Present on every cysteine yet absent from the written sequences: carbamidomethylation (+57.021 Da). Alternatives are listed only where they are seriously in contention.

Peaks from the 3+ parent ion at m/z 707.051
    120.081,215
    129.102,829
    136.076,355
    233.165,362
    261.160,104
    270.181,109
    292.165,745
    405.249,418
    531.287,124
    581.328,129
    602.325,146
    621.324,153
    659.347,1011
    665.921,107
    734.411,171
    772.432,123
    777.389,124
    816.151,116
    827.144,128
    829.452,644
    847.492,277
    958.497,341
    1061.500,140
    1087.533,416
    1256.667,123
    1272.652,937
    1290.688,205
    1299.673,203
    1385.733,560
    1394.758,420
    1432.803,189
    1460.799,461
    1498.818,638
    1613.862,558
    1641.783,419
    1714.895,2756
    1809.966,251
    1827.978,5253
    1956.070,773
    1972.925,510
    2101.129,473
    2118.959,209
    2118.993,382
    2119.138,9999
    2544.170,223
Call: YKITDIIGKEEGLGAENLR (confident, 99%)
Monoisotopic mass: 2118.1321 Da
Bond coverage: 13 of 18
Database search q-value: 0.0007
Source protein: Acetyl-CoA carboxylase 1 (Acaca, Q5SWU9)
Residues: 1779-1797
Taxon: Mus musculus
Precursor neutral mass: 2118.131 Da
Order not shown by the fragments: T4-D5, G8-K9, E16-R19
Labelled peaks: {"immonium Y": 136.076, "b2": 292.165, "b3": 405.249, "y4": 531.287, "b10²⁺": 581.328, "y5": 602.325, "b5": 621.324, "y6": 659.347, "b6": 734.411, "y7": 772.432, "y8": 829.452, "b7": 847.492, "y9": 958.497, "y10": 1087.533, "y12": 1272.652, "b11": 1290.688, "y13": 1385.733, "a13": 1432.803, "b13": 1460.799, "y14": 1498.818, "y16": 1714.895, "y17-H2O": 1809.966, "y17": 1827.978, "y18": 1956.070, "parent": 2119.138}

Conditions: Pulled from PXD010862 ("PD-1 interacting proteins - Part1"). The sample under study is from Mus musculus. Sample details: material: CD4+ effector T cells; extract: Strep-Tactin affinity purification of PD-1 complexes. Proteins were proteolysed with trypsin. Run on Orbitrap Fusion Lumos. Multiply charged fragments may be listed at their singly charged m/z, since the data were charge-deconvoluted.